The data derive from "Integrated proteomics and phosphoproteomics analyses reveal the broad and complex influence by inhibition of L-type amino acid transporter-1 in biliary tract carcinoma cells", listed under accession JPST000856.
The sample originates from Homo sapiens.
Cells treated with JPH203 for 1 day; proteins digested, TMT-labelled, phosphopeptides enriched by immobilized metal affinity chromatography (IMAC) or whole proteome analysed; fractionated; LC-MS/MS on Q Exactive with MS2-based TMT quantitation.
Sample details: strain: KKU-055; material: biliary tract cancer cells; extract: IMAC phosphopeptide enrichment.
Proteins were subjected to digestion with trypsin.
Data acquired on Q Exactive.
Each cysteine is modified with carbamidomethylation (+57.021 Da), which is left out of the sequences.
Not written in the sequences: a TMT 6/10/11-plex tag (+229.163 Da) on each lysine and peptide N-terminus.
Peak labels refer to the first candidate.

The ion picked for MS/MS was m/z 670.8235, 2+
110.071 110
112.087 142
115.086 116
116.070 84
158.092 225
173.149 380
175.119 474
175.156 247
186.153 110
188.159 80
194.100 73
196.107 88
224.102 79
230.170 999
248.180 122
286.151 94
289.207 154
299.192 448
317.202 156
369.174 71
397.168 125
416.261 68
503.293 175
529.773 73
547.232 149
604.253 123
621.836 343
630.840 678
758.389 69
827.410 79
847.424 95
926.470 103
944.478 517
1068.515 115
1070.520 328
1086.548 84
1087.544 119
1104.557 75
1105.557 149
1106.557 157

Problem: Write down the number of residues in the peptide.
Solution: Its length is 10 residues.

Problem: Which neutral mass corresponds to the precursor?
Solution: The expression (m/z − 1.00728) × 2 evaluates to 1339.632 Da.

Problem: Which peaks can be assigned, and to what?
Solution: 112.087: immonium R-NH3; 158.092: y1-NH3; 175.119: y1; 230.170: cleaved tag; 286.151: y3-NH3; 369.174: a1; 397.168: b1; 416.261: y4; 503.293: y5; 621.836: precursor-H3PO4²⁺; 827.410: b6-H3PO4; 847.424: y8; 926.470: y9-H2O; 944.478: y9

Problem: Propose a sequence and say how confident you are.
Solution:
#1 S[Phospho]PSQESIGAR	99%